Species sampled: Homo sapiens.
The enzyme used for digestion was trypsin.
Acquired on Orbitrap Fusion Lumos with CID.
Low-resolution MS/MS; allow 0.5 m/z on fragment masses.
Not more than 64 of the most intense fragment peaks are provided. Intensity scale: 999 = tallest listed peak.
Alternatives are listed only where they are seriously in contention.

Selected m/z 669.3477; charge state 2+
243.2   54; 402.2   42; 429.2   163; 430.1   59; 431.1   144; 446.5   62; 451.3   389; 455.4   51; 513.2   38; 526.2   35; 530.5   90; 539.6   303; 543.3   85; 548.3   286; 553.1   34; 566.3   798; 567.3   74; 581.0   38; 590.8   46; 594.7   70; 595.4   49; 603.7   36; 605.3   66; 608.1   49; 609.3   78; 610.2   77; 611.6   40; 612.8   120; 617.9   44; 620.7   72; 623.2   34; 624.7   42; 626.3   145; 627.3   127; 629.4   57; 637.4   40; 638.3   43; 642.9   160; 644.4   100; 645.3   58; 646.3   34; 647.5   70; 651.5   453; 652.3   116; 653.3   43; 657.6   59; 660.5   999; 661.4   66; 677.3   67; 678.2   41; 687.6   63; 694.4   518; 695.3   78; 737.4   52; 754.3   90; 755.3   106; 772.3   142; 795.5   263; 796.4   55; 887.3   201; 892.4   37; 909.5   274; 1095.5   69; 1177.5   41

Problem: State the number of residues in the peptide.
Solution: Residues: 9.

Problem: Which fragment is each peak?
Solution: 451.3 = y1 +K(tmtpro), 566.3 = y2 +D, 694.4 = y3 +Q, 795.5 = y4 +T, 909.5 = y5 +N, 455.4 = y5++, 1095.5 = y7 +GE, 612.8 = y8++ +E, 243.2 = b2 +LE, 429.2 = b4 +GE, 543.3 = b5 +N, 644.4 = b6 +T, 772.3 = b7 +Q, 887.3 = b8 +D, 677.3 = y3-NH3, 892.4 = y5-NH3, 526.2 = b5-NH3, 626.3 = b6-H2O, 754.3 = b7-H2O, 755.3 = b7-NH3, 548.3 = y7++ or y2-H2O, 660.5 = p-H2O++, 430.1 = b4 M+1, 567.3 = y2 M+1, 695.3 = y3 M+1, 796.4 = y4 M+1

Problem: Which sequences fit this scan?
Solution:
* LEGENTQDK(tmtpro), very strong

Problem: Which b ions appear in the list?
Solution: b2, b4, b5, b6, b7 and b8.

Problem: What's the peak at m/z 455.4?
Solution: m/z 455.4 is y5++: the last 5 residues (NTQDK), charge 2+.